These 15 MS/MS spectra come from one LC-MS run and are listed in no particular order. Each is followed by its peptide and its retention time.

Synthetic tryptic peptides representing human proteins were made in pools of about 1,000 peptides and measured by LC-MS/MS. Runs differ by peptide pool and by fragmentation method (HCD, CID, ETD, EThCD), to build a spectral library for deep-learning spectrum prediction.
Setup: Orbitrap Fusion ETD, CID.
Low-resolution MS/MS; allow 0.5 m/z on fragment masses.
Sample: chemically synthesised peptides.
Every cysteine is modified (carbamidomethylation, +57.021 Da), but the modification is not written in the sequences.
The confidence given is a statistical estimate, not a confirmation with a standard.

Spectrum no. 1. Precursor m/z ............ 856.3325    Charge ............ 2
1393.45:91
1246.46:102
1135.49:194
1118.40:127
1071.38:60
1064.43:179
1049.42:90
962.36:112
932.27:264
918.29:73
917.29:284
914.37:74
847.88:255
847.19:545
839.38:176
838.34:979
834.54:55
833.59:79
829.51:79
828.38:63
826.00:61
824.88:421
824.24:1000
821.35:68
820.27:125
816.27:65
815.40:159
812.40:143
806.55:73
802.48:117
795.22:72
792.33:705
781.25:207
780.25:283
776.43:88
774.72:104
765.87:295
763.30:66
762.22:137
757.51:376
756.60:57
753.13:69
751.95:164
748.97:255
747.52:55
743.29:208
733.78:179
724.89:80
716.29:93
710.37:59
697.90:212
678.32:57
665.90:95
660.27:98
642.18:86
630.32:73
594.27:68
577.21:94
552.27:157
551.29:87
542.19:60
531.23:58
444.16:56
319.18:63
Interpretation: STESGDAFHGEQM(ox)HY
ID confidence: 99%
Annotation: 847.19 [precursor-H2O^2]; 765.87 [b(14)^2]; 917.29 [y(7)]; 780.25 [y(6)]; 932.27 [b(9)]; 697.90 [y(12)^2]; 1135.49 [y(9)]; 1064.43 [y(8)]; 762.22 [y(6)-H2O or y(13)^2]; 1118.40 [b(11)]; 1246.46 [b(12)]; 577.21 [b(6)]; 1393.45 [b(13)]; 914.37 [b(9)-H2O]; 918.29 [y(7) isotope]; 630.32 [b(7)-H2O]; 795.22 [b(8)]; 594.27 [y(4)]; 319.18 [y(2)]; 444.16 [b(5)-H2O]
tR = 19.7 min

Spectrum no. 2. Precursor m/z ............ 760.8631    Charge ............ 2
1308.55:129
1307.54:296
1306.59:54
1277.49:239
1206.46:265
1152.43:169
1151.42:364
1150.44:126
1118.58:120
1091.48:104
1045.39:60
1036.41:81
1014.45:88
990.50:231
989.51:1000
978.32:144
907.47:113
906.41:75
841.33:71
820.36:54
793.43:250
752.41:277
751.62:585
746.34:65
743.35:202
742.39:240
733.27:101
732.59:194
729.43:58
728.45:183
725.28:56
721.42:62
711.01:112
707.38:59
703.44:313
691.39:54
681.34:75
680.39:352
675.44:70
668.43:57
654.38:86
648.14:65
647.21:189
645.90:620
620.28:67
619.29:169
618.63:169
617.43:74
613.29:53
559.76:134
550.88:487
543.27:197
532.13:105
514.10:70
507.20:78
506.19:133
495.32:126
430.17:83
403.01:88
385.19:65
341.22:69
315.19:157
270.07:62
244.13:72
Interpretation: DDGDEPVLHLDAPK
ID confidence: 99%
Annotation: 989.51 [y(9)]; 645.90 [y(12)^2]; 751.62 [precursor-H2O^2]; 550.88 [y(10)-H2O^2]; 680.39 [y(6)]; 703.44 [y(13)^2]; 1206.46 [b(11)]; 793.43 [y(7)]; 1277.49 [b(12)]; 990.50 [y(9) isotope]; 543.27 [y(5)]; 315.19 [y(3)]; 978.32 [b(9)]; 559.76 [y(10)^2]; 495.32 [y(9)^2]; 1118.58 [y(10)]; 532.13 [b(5)]; 1091.48 [b(10)]; 403.01 [b(4)]; 430.17 [y(4)]; 681.34 [y(6) isotope]; 617.43 [y(11)^2]; 244.13 [y(2)]; 841.33 [b(8)]; 514.10 [b(5)-H2O]; 385.19 [b(4)-H2O]; 270.07 [b(3)-H2O]
tR = 32.8 min

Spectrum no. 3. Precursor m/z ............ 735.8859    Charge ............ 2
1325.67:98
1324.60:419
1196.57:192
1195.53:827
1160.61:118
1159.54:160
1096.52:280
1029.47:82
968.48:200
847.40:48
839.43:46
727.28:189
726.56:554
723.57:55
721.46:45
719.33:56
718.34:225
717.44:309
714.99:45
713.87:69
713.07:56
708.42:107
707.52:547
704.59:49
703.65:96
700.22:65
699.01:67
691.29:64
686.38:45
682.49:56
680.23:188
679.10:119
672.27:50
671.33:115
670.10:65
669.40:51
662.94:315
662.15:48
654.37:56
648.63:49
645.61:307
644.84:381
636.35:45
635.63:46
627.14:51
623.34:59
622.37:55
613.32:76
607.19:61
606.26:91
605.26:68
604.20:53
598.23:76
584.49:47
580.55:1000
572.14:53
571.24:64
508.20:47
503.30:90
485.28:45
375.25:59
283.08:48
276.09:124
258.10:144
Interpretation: ISAAVFHLEQVEQ
ID confidence: 99%
Annotation: 1195.53 [b(11)]; 726.56 [precursor-H2O^2]; 1324.60 [b(12)]; 662.94 [b(12)^2]; 1096.52 [b(10)]; 968.48 [b(9)]; 1196.57 [b(11) isotope]; 258.10 [y(2)-H2O]; 276.09 [y(2)]; 1325.67 [b(12) isotope]; 503.30 [y(4)]; 1029.47 [y(8)]; 571.24 [b(6)-H2O]; 375.25 [y(3)]; 839.43 [b(8)]; 485.28 [y(4)-H2O]
tR = 39.4 min

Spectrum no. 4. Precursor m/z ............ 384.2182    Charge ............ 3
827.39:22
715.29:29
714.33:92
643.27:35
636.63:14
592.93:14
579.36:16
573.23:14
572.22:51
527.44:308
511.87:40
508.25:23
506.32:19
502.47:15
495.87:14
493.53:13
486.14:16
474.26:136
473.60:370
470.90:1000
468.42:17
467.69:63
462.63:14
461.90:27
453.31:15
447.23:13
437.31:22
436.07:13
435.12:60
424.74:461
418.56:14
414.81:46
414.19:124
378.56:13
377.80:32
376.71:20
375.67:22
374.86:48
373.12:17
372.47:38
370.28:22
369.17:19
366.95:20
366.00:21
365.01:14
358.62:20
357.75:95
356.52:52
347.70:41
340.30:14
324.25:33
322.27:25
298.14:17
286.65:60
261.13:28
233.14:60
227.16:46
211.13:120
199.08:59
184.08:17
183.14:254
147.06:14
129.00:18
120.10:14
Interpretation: PIILAAHCQK
ID confidence: 99%
Annotation: 470.90 [y(8)^2]; 527.44 [y(9)^2]; 183.14 [a(2)]; 414.19 [y(7)^2]; 211.13 [b(2)]; 357.75 [y(6)^2]; 714.33 [y(6)]; 286.65 [y(4)^2]; 435.12 [y(3)]; 572.22 [y(4)]; 643.27 [y(5)]; 324.25 [b(3)]; 715.29 [y(6) isotope]; 322.27 [y(5)^2]; 508.25 [b(5)]; 827.39 [y(7)]; 437.31 [b(4)]; 573.23 [y(4) isotope]; 436.07 [y(3) isotope]
tR = 21.8 min

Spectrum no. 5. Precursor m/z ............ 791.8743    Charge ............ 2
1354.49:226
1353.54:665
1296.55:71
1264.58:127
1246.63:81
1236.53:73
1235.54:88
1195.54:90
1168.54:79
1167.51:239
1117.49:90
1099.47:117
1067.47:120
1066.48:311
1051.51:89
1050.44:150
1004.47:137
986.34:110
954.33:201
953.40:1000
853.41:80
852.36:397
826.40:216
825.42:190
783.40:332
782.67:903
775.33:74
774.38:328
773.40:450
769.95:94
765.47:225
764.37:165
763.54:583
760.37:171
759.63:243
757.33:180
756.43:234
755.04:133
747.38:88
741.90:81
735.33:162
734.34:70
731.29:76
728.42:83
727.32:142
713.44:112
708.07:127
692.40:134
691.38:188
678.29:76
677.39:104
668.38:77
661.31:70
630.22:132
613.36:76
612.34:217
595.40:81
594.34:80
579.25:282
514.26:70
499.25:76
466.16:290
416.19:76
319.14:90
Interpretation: QGTETITCILM(ox)DGK
ID confidence: 98%
Annotation: 953.40 [y(8)]; 782.67 [precursor-H2O^2]; 852.36 [y(7)]; 1066.48 [y(9)]; 466.16 [y(4)]; 579.25 [y(5)]; 1167.51 [y(10)]; 612.34 [b(6)-H2O]; 954.33 [y(8) isotope]; 1004.47 [b(9)]; 630.22 [b(6)]; 1264.58 [b(11)]; 1067.47 [y(9) isotope]; 1099.47 [b(10)-H2O]; 986.34 [b(9)-H2O]; 319.14 [y(3)]; 1117.49 [b(10)]; 1246.63 [b(11)-H2O]; 853.41 [y(7) isotope]; 1168.54 [y(10) isotope]; 731.29 [b(7)]; 499.25 [b(5)-H2O]; 416.19 [b(4)]; 1296.55 [y(11)]
tR = 38.0 min

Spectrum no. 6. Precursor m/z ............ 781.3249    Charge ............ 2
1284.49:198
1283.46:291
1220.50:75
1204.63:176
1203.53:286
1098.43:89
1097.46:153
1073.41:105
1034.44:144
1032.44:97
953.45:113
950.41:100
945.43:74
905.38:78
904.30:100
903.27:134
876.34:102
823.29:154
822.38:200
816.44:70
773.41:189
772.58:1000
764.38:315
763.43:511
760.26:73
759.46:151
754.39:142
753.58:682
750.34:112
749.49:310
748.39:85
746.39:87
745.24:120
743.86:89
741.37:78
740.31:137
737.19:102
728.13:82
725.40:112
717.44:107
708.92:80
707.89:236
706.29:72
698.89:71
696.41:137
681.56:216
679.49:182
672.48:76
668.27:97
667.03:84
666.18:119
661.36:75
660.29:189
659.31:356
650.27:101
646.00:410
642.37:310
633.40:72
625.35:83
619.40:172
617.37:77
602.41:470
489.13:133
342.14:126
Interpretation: FMGEM(ox)QYGLFHGE
ID confidence: 99%
Annotation: 772.58 [precursor-H2O^2]; 602.41 [y(5)]; 659.31 [y(6)]; 642.37 [y(11)^2]; 1283.46 [y(11)]; 1203.53 [b(10)-NH3]; 707.89 [y(12)^2 or b(12)^2]; 822.38 [y(7)]; 1284.49 [y(11) isotope]; 660.29 [y(6) isotope]; 1204.63 [b(10)-NH3 isotope]; 1097.46 [y(9)]; 740.31 [b(6)]; 903.27 [b(7)]; 489.13 [y(4)]; 342.14 [y(3)]; 1073.41 [b(9)]; 904.30 [b(7) isotope]; 950.41 [y(8)]; 1098.43 [y(9) isotope]; 741.37 [b(6) isotope]; 1220.50 [b(10)]; 633.40 [y(11)-H2O^2]
tR = 39.3 min

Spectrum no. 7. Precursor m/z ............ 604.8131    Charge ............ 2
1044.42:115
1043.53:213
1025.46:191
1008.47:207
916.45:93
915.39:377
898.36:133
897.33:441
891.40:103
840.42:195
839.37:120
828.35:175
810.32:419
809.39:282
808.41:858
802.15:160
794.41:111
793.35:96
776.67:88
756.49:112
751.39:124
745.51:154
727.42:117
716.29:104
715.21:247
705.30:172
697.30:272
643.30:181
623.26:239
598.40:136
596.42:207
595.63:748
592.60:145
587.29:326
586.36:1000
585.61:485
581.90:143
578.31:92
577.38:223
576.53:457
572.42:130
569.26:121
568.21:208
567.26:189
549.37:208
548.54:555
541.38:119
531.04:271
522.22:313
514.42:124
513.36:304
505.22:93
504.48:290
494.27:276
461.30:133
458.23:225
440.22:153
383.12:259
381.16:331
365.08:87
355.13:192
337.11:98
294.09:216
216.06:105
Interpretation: EASIGQELSKF
ID confidence: 99%
Annotation: 586.36 [b(6)]; 808.41 [y(7)]; 595.63 [precursor-H2O^2]; 897.33 [b(9)-H2O]; 810.32 [b(8)-H2O]; 915.39 [b(9)]; 381.16 [y(3)]; 587.29 [b(6) isotope]; 522.22 [b(10)^2]; 809.39 [y(7) isotope]; 494.27 [y(4)]; 697.30 [b(7)-H2O]; 383.12 [b(4)-H2O]; 715.21 [b(7)]; 623.26 [y(5)]; 458.23 [b(5)]; 294.09 [y(2)]; 1043.53 [b(10)]; 568.21 [b(6)-H2O]; 1008.47 [y(9)]; 1025.46 [b(10)-H2O]; 828.35 [b(8)]; 440.22 [b(5)-H2O]; 461.30 [y(8)^2]; 751.39 [y(6)]; 1044.42 [b(10) isotope]; 716.29 [b(7) isotope]; 916.45 [b(9) isotope]
tR = 40.4 min

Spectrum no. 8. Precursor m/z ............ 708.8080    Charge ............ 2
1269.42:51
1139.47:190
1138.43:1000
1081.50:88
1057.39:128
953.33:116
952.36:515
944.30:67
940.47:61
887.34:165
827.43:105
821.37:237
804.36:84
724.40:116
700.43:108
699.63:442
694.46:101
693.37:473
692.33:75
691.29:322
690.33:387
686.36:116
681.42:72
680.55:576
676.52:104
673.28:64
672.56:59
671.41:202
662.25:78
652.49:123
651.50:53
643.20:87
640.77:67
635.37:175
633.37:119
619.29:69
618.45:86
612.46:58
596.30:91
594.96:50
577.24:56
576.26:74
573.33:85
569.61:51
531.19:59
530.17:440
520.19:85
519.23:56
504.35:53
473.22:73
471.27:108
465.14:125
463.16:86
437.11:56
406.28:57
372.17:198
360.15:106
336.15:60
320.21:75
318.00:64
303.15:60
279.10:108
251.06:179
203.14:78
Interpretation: FMGEMQYGLFHG
ID confidence: 99%
Annotation: 1138.43 [y(10)]; 952.36 [y(8)]; 693.37 [y(6)]; 699.63 [precursor-H2O^2]; 530.17 [y(5)]; 821.37 [y(7)]; 671.41 [b(11)^2]; 1139.47 [y(10) isotope]; 251.06 [a(2)]; 635.37 [y(11)^2]; 887.34 [b(7)]; 1057.39 [b(9)]; 465.14 [b(4)]; 953.33 [y(8) isotope]; 279.10 [b(2)]; 360.15 [y(3)]; 694.46 [y(6) isotope]; 596.30 [b(5)]; 1081.50 [y(9)]; 804.36 [y(7)-NH3]; 473.22 [y(4)]; 944.30 [b(8)]; 318.00 [b(3)-H2O]; 336.15 [b(3)]; 531.19 [y(5) isotope]; 437.11 [a(4)]; 1269.42 [y(11)]
tR = 44.6 min

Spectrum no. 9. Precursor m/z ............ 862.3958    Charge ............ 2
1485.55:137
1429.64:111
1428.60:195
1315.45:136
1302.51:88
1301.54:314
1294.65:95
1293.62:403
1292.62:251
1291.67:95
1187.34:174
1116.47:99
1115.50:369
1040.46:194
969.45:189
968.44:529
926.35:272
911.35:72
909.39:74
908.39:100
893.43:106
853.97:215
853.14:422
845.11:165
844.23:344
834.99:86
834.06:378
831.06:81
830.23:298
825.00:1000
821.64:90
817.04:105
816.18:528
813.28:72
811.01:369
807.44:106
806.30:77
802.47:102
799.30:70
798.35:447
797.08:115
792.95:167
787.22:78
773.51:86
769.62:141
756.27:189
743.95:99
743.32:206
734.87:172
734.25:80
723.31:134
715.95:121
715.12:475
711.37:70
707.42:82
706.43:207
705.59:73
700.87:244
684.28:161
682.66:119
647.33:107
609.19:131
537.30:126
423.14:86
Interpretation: MYQGEFGLNM(ox)KLGYG
ID confidence: 99%
Annotation: 825.00 [b(14)^2]; 968.44 [y(9)]; 715.12 [y(13)^2 or b(12)^2]; 798.35 [y(7)]; 853.14 [precursor-H2O^2]; 1115.50 [y(10)]; 1301.54 [y(12)]; 926.35 [b(8)]; 743.32 [b(13)^2]; 1428.60 [b(12)]; 1040.46 [b(9)]; 969.45 [y(9) isotope]; 756.27 [b(6)]; 1187.34 [b(10)]; 684.28 [y(6)]; 1485.55 [b(13)]; 1315.45 [b(11)]; 609.19 [b(5)]; 537.30 [y(5)]; 797.08 [y(14)^2]; 1429.64 [y(13)]; 893.43 [y(8)-H2O]; 908.39 [b(8)-H2O]; 1116.47 [y(10) isotope]; 1302.51 [y(12) isotope]; 423.14 [b(3)]; 813.28 [b(7)]; 911.35 [y(8)]; 799.30 [y(7) isotope]
tR = 38.9 min

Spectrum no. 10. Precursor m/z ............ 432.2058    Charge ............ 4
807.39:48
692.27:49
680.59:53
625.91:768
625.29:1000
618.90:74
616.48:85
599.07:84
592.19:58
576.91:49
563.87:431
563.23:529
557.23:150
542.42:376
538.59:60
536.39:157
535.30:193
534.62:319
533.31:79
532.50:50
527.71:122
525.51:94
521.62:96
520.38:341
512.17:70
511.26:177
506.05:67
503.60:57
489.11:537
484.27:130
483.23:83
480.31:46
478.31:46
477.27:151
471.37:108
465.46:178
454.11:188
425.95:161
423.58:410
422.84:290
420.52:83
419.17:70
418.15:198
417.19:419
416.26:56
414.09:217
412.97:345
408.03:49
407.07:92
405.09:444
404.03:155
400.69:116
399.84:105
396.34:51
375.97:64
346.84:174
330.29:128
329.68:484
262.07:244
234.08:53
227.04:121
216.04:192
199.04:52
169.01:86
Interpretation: CSQPLHEDTFGGHLK
ID confidence: 99%
Annotation: 534.62 [b(9)^2]; 454.11 [y(4)]; 511.26 [y(5)]; 484.27 [b(8)^2]; 512.17 [y(5) isotope]; 375.97 [b(3)]
tR = 23.7 min

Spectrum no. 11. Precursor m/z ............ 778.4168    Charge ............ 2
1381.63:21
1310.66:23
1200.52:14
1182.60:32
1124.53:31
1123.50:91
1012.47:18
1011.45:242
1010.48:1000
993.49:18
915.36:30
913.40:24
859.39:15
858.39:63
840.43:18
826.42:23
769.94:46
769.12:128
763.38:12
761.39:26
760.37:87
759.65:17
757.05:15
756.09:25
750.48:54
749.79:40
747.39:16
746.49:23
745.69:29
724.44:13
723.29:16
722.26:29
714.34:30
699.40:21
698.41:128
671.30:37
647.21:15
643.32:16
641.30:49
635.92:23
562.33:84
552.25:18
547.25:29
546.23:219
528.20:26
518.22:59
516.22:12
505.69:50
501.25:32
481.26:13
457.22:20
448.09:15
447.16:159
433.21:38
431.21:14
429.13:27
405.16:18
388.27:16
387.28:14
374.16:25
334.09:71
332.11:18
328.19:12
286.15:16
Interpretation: VDAFLPSQGPGLQAR
ID confidence: 99%
Annotation: 1010.48 [y(10)]; 1011.45 [y(10) isotope]; 546.23 [b(5)]; 769.12 [precursor-H2O^2]; 698.41 [y(7)]; 1123.50 [y(11)]; 562.33 [y(11)^2]; 858.39 [b(8)]; 518.22 [a(5)]; 505.69 [y(10)^2]; 641.30 [y(6)]; 433.21 [b(4)]; 671.30 [y(13)^2]; 1182.60 [b(12)]; 1124.53 [y(11) isotope]; 915.36 [b(9)]; 547.25 [b(5) isotope]; 528.20 [b(5)-H2O]; 374.16 [y(3)]; 913.40 [y(9)]; 1310.66 [b(13)]; 635.92 [y(12)^2]; 826.42 [y(8)]; 1381.63 [b(14)]; 699.40 [y(7) isotope]; 859.39 [b(8) isotope]
tR = 36.4 min

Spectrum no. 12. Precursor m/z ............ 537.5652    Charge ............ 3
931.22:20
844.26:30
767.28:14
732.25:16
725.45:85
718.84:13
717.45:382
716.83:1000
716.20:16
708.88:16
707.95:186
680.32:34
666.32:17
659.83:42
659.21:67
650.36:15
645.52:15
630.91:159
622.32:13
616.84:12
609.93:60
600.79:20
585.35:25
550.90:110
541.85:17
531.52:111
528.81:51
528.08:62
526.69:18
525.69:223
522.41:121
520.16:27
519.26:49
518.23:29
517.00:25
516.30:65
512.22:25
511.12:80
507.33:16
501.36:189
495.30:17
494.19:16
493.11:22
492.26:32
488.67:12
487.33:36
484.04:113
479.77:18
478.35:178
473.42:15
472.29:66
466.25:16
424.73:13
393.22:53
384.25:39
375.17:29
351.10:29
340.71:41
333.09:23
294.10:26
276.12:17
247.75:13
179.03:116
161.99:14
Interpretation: RVHTGESPHVCGDC
ID confidence: 99%
Annotation: 716.83 [b(13)^2]; 501.36 [b(9)^2]; 707.95 [b(13)-H2O^2]; 478.35 [b(13)^3]; 630.91 [b(11)^2]; 179.03 [y(1)]; 531.52 [precursor-H2O^3]; 550.90 [b(10)^2]; 511.12 [y(4)]; 659.21 [b(12)^2]; 609.93 [y(11)^2]; 393.22 [b(3)]; 340.71 [b(6)^2]; 384.25 [b(7)^2]; 680.32 [b(6)]; 492.26 [b(9)-H2O^2]; 844.26 [y(7)]; 351.10 [y(3)]; 294.10 [y(2)]; 512.22 [y(4) isotope]; 333.09 [y(3)-H2O]
tR = 11.6 min

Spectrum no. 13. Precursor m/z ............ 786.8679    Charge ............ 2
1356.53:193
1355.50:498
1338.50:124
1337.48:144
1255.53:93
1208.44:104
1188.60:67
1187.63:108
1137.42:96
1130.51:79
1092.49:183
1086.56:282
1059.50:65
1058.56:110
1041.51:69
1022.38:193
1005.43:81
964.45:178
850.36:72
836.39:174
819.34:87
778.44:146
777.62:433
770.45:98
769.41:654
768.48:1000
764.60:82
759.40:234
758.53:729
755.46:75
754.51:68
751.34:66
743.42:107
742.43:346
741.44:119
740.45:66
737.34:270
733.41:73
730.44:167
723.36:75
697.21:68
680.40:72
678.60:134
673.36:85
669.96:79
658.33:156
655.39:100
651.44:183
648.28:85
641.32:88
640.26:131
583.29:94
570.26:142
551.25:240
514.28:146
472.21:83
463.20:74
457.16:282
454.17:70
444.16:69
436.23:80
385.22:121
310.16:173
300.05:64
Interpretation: DTTYQNLWDAFKA
ID confidence: 99%
Annotation: 1355.50 [b(11)]; 777.62 [precursor-H2O^2]; 742.43 [b(12)^2]; 737.34 [y(6)]; 551.25 [y(5)]; 1022.38 [b(8)]; 1092.49 [y(9)]; 964.45 [y(8)]; 836.39 [b(7)]; 1337.48 [b(11)-H2O]; 1208.44 [b(10)]; 1137.42 [b(9)]; 1255.53 [y(10)]; 819.34 [b(7)-NH3]; 1005.43 [b(8)-NH3]; 436.23 [y(4)]; 669.96 [y(11)-H2O^2]; 723.36 [b(6)]; 463.20 [b(4)-H2O]; 850.36 [y(7)]; 300.05 [b(3)-H2O]
tR = 50.6 min

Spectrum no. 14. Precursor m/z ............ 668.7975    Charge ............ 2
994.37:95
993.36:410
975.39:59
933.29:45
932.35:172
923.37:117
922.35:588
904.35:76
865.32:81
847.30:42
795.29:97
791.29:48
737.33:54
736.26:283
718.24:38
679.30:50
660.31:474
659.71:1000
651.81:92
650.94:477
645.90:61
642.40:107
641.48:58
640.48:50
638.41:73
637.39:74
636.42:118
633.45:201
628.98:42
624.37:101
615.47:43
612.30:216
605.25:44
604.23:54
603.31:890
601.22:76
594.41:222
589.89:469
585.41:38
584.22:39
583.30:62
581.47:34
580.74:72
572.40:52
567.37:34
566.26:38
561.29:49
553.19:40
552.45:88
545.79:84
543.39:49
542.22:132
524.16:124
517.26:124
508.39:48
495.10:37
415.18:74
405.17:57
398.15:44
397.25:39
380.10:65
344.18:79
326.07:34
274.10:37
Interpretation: ASGQAGEGHHTGDL
ID confidence: 99%
Annotation: 659.71 [precursor-H2O^2]; 603.31 [b(13)^2]; 922.35 [y(9)]; 589.89 [y(12)^2]; 993.36 [y(10)]; 736.26 [y(7)]; 633.45 [y(13)^2]; 932.35 [b(10)]; 542.22 [y(5)]; 517.26 [b(11)^2]; 524.16 [y(5)-H2O]; 923.37 [y(9) isotope]; 624.37 [y(13)-H2O^2]; 795.29 [b(9)]; 994.37 [y(10) isotope]; 545.79 [b(12)^2]; 865.32 [y(8)]; 344.18 [b(4)]; 601.22 [b(7)]; 415.18 [b(5)]; 583.30 [b(7)-H2O]; 975.39 [y(10)-H2O]; 405.17 [y(4)]; 737.33 [y(7) isotope]; 679.30 [y(6)]; 561.29 [y(11)^2]; 543.39 [y(5) isotope]; 933.29 [b(10) isotope]; 398.15 [b(5)-NH3]; 847.30 [y(8)-H2O]; 397.25 [b(5)-H2O]; 718.24 [y(7)-H2O]; 326.07 [b(4)-H2O]
tR = 12.0 min

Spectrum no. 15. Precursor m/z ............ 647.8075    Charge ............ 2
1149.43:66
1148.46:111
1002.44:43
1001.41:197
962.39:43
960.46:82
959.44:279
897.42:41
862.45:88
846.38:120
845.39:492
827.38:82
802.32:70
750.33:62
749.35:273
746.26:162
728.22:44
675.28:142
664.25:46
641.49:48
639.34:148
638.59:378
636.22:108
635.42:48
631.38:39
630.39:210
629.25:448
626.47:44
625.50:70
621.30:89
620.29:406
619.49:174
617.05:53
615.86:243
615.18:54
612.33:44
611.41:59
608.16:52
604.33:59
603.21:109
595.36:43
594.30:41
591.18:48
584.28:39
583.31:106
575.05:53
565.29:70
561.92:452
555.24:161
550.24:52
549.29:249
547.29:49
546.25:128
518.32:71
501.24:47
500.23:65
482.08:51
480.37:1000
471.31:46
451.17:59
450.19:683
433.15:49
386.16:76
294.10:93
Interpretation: GDYPLEAVRM(ox)Q
ID confidence: 99%
Annotation: 480.37 [y(8)^2]; 450.19 [y(3)]; 845.39 [b(8)]; 561.92 [y(9)^2]; 620.29 [y(5)]; 638.59 [precursor-H2O^2]; 959.44 [y(8)]; 749.35 [y(6)]; 549.29 [y(4)]; 1001.41 [b(9)]; 619.49 [y(10)^2]; 746.26 [b(7)]; 675.28 [b(6)]; 546.25 [b(5)]; 846.38 [b(8) isotope]; 1148.46 [b(10)]; 603.21 [y(5)-NH3]; 294.10 [y(2)]; 621.30 [y(5) isotope]; 862.45 [y(7)]; 960.46 [y(8) isotope]; 827.38 [b(8)-H2O]; 518.32 [a(5)]; 1149.43 [b(10) isotope]; 750.33 [y(6) isotope]; 451.17 [y(3) isotope]; 550.24 [y(4) isotope]; 547.29 [b(5) isotope]; 728.22 [b(7)-H2O]; 1002.44 [b(9) isotope]
tR = 29.6 min